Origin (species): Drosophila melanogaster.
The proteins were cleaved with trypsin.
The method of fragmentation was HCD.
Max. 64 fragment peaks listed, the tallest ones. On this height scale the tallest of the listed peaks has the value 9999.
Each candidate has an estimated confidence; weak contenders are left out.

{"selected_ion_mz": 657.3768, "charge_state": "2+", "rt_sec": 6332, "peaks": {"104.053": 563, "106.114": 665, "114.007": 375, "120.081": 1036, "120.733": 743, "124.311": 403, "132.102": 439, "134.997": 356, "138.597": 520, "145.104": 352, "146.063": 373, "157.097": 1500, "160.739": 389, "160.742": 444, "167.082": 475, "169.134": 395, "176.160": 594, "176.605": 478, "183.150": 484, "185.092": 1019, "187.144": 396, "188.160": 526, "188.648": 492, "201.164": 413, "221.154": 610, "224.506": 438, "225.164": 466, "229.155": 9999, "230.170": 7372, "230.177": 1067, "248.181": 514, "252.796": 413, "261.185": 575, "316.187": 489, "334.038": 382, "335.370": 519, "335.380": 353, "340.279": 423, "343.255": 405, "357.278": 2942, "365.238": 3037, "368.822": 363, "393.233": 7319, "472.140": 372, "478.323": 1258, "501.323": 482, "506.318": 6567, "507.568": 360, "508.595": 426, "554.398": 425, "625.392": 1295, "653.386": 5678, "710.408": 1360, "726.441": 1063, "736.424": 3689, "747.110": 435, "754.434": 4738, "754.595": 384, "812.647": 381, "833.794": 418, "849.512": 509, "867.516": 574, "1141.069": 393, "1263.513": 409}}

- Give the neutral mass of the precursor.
  The neutral mass is 1312.739 Da, from (m/z − 1.00728) × 2.

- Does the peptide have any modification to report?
  Yes. To report: a TMT 6/10/11-plex tag on the N-terminus.

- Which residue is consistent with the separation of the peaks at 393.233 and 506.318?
  The interval measures 113.085 and matches leucine or isoleucine (L/I), residue mass 113.084.

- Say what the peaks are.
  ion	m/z
y1+ +L	132.10
y2+ +P	229.16
y3+ +S	316.19
b1+ +[TMT6plex]-Y	393.23
b2+ +I	506.32
b3+ +F	653.39
b4+ +T	754.43
b5+ +I	867.52
b4-H2O+	736.42
b5-H2O+	849.51
a1+	365.24
a2+	478.32
a3+	625.39
a4+	726.44
int. SP-CO	157.10
int. SP-H2O	167.08
int. SP	185.09
imm. M	104.05
imm. F	120.08
cleaved tag	230.17

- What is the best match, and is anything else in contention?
  [TMT6plex]-YIFTIMSPL
Estimated confidence: very likely, 90%

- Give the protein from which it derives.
  DNA topoisomerase 2 (Top2, P15348), residues 785 to 793.

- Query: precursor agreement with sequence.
  The calculated m/z comes out at 657.3725, for an error of +6.6 ppm.

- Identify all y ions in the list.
  y1, y2 and y3.

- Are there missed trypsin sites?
  Missed cleavages: none.